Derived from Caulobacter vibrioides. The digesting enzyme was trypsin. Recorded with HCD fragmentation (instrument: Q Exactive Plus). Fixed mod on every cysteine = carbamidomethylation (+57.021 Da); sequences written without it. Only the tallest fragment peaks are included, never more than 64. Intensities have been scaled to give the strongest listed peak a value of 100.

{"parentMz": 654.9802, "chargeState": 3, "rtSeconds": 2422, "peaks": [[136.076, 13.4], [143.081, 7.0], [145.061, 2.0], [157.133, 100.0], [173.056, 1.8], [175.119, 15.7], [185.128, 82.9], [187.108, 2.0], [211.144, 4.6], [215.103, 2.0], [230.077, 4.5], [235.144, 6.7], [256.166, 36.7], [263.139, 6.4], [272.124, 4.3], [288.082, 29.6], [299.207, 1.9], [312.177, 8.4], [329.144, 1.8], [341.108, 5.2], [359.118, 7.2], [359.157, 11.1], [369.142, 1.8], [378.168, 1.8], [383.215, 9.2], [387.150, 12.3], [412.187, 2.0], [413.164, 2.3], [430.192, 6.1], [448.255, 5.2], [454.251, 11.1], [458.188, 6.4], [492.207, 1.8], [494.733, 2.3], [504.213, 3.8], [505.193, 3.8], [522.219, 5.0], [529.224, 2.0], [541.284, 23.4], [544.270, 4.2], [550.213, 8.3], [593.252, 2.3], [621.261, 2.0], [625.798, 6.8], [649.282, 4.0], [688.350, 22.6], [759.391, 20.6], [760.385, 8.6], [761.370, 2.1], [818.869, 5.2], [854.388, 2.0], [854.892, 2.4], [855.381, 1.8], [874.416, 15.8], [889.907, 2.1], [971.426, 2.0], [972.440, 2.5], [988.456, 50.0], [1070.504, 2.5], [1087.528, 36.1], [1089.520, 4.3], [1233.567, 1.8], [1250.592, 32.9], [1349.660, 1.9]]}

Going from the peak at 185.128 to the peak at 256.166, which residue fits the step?
Subtraction gives 71.038, which matches the residue mass of alanine (A) (71.037).

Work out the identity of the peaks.
ion	m/z
y1 +R	175.12
y2 +H	312.18
y3 +A	383.22
y4 +A	454.25
y5 +S	541.28
y6 +F	688.35
y7 +A	759.39
y8 +D	874.42
y9 +N	988.46
y9²⁺	494.73
y10 +V	1087.53
y10²⁺	544.27
y11 +Y	1250.59
y11²⁺	625.80
y12 +V	1349.66
y15²⁺ +N(deam)GD	818.87
y16²⁺ +A	854.39
y17²⁺ +A	889.91
b2 +AL	185.13
b3 +A	256.17
b11	1089.52
y9-NH3	971.43
y10-NH3	1070.50
y11-NH3	1233.57
a2	157.13
internal-AA	143.08
internal-N(deam)G-CO	145.06
internal-N(deam)G	173.06
internal-DV-CO	187.11
internal-DV	215.10
internal-ND	230.08
internal-VY-CO	235.14
internal-VY	263.14
internal-GDV	272.12
internal-N(deam)GD	288.08
internal-VND	329.14
internal-AN(deam)GD	359.12
internal-DVY	378.17
internal-N(deam)GDV	387.15
internal-YVND	492.21
immonium Y	136.08
y16²⁺+i	854.89

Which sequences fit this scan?
ALAAN(deam)GDVYVNDAFSAAHR
Conf.: 0.98
Could also be: none

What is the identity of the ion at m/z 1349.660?
The annotation at m/z 1349.660 is y12, which stands for the last 12 residues (VYVNDAFSAAHR), charge 1+.

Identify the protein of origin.
Phosphoglycerate kinase (pgk, B8H4J9), residues 133 to 151.

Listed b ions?
b2, b3 and b11.